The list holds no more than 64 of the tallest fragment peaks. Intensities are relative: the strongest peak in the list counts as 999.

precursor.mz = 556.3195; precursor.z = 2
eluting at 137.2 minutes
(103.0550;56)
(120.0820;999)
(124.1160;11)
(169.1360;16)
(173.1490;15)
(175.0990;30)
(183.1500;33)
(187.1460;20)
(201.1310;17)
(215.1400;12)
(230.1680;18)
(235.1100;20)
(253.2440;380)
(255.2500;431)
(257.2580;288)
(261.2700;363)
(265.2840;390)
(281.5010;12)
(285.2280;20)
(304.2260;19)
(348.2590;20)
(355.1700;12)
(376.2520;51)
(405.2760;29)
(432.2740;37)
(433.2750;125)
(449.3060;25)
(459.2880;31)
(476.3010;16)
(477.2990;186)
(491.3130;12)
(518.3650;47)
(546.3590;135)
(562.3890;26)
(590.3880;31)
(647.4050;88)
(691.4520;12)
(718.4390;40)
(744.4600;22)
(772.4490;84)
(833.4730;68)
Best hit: [TMTpro]-ATIGADFL
Reliability: fair, 65%
Could also be: n/a
Marked peaks: 120.0820 immonium F, 348.2590 a1, 376.2520 b1, 449.3060 a2, 459.2880 b2-H2O, 477.2990 b2, 562.3890 a3, 590.3880 b3, 647.4050 b4, 718.4390 b5, 833.4730 b6

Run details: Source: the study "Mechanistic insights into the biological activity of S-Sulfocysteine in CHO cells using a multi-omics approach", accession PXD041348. This one is from Cricetulus griseus. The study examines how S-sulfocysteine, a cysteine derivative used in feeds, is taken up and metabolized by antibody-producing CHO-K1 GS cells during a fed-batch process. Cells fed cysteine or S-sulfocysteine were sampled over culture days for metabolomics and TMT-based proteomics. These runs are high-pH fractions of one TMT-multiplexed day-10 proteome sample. Recorded for this sample: run type: fraction series; strain: CHO-K1 GS; material: cells; extract: tryptic peptides, high pH reversed-phase fraction; fraction: fraction 2. Digestion enzyme: trypsin. The instrument in this experiment was timsTOF Pro.